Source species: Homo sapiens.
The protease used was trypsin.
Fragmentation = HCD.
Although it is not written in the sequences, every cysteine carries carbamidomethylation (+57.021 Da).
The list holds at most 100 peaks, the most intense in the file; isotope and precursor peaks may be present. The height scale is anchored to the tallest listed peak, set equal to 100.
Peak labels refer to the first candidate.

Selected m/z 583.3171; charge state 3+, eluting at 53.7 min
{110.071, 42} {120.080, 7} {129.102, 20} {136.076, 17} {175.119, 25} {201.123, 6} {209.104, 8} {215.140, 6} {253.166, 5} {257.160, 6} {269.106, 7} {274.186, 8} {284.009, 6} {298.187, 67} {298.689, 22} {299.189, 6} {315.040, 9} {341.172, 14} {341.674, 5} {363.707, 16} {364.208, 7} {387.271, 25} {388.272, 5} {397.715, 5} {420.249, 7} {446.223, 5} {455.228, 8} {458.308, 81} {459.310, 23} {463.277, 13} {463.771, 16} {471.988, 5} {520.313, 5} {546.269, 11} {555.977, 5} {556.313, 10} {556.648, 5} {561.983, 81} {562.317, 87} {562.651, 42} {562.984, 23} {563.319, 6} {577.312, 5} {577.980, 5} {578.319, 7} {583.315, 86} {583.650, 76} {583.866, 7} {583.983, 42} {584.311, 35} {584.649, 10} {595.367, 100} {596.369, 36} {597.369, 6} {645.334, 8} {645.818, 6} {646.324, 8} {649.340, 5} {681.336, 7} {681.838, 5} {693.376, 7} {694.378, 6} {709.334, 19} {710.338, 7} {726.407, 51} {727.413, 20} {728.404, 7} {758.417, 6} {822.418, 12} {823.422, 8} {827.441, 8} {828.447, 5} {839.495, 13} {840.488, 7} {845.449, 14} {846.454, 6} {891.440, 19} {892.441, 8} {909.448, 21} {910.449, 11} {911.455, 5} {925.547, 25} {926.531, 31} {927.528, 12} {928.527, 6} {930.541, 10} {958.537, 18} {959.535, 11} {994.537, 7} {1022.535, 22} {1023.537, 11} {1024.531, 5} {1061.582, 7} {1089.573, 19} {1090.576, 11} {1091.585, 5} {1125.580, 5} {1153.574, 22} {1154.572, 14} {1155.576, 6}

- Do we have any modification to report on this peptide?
  Yes, the following: oxidation on M3.

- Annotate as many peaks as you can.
  175.119 → y1 +R
274.186 → y2 +V
387.271 → y3 +I
458.308 → y4 +A
595.367 → y5 +H
298.187 → y5^2+
726.407 → y6 +M
363.707 → y6^2+
839.495 → y7 +L
420.249 → y7^2+
926.531 → y8 +S
546.269 → b4
709.334 → b5 +Y
822.418 → b6 +L
909.448 → b7 +S
455.228 → b7^2+
1022.535 → b8 +L
1153.574 → b9 +M
645.818 → b10^2+ +H
681.336 → b11^2+ +A
257.160 → y2-17
253.166 → b2-17
645.334 → b5-64
758.417 → b6-64
845.449 → b7-64
891.440 → b7-18
446.223 → b7-18^2+
958.537 → b8-64
1089.573 → b9-64
994.537 → a8
1125.580 → a9
561.983 → p-64^3+
577.312 → p-18^3+
583.315 → p^3+
201.123 → int. LS
209.104 → int. HA
269.106 → int. MH
110.071 → H immonium
136.076 → Y immonium
298.689 → y5^2+ M+1
299.189 → y5^2+ M+2
364.208 → y6^2+ M+1
388.272 → y3 M+1
459.310 → y4 M+1
562.317 → p-64^3+ M+1
562.651 → p-64^3+ M+2
562.984 → p-64^3+ M+3
583.650 → p^3+ M+1
583.983 → p^3+ M+2
596.369 → y5 M+1
597.369 → y5 M+2
646.324 → b10^2+ M+1
681.838 → b11^2+ M+1
710.338 → b5 M+1
727.413 → y6 M+1
823.422 → b6 M+1
846.454 → b7-64 M+1
892.441 → b7-18 M+1
910.449 → b7 M+1
911.455 → b7 M+2
927.528 → y8 M+1
928.527 → y8 M+2
959.535 → b8-64 M+1
1023.537 → b8 M+1
1090.576 → b9-64 M+1
1091.585 → b9-64 M+2
1154.572 → b9 M+1
1155.576 → b9 M+2

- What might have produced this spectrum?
    LRM[Oxidation]EYLSLMHAIVR (0.99)

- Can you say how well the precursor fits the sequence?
  The m/z should be 583.3164 in theory, so the error is +1.2 ppm.

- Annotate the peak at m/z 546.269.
  m/z 546.269 corresponds to b4, i.e. the first 4 residues (LRME), charge 1+.

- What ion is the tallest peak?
  The peak at m/z 595.367 is y5: the last 5 residues (HAIVR), charge 1+.